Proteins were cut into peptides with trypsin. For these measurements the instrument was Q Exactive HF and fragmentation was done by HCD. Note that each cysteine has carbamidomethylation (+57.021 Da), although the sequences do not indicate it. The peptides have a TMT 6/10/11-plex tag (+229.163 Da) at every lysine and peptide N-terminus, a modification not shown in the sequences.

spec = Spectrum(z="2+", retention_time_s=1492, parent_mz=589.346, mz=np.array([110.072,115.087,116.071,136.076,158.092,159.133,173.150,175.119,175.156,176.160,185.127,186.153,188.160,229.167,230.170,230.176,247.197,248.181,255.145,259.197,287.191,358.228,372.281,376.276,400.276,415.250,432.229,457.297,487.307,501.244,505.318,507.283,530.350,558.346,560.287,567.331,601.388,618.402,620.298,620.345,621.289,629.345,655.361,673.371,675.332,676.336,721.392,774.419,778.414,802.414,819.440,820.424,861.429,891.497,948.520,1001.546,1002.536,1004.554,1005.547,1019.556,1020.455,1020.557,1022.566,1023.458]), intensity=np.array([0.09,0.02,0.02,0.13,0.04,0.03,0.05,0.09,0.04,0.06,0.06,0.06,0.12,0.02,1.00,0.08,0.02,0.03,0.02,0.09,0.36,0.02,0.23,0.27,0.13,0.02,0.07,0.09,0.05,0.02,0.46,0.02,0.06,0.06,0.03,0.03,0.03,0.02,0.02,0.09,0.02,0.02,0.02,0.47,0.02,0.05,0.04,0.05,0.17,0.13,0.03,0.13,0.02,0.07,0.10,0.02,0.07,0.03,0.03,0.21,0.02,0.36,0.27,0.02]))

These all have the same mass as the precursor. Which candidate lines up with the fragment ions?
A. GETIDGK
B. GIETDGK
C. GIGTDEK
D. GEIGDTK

C, i.e. GIGTDEK. How many b and y ions match? 4 for A, 6 for B, 12 for C and 4 for D.

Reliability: firm
Assigned peaks:
m/z 230.170: whole tag
m/z 673.371: b5
m/z 505.318: y2
m/z 287.191: b1
m/z 376.276: y1
m/z 372.281: a2
m/z 778.414: y5
m/z 400.276: b2
m/z 802.414: b6
m/z 259.197: a1
m/z 457.297: b3
m/z 620.345: y3
m/z 891.497: y6
m/z 558.346: b4
m/z 530.350: a4
m/z 774.419: a6
m/z 487.307: y2-H2O
m/z 721.392: y4
m/z 655.361: b5-H2O